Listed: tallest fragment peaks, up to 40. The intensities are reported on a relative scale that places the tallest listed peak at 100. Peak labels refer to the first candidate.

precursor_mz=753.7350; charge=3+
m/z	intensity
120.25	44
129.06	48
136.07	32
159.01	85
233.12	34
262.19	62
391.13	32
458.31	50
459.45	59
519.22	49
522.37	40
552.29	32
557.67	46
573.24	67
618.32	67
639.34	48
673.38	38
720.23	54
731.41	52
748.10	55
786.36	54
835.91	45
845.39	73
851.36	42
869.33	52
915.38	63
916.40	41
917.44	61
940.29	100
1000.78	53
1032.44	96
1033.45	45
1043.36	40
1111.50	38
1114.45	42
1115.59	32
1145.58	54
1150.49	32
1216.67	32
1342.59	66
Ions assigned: y2 (262.19); y3 (391.13); y4 (519.22); y5 (618.32); y6 (731.41); y7 (917.44); y7(2+) (459.45); y8 (1032.44); y9 (1145.58); y9(2+) (573.24); y10 (1216.67); b5 (552.29); b6 (639.34); b7 (786.36); b8 (915.38); b8(2+) (458.31); b9(2+) (522.37); b10 (1114.45); b10(2+) (557.67); b12 (1342.59); a1 (129.06); b18(2+) or b9 (1043.36); imm(W) (159.01); b8+i (916.40); y8+i (1033.45); b10+i (1115.59)
Best candidate: RQPVASFEQALDWLVKESR
Conf.: 99%
Modified residues: none
Monoisotopic mass: 2258.1808 Da
Share of listed intensity explained: 66%
Backbone bonds with an ion: 13 of 18
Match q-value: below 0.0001
Observed mass: 2258.183 Da

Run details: Protease used: trypsin. Mass spectrometer: Orbitrap Fusion. Fragmentation method: HCD. Fragments were measured at unit resolution, so match them within 0.5 m/z.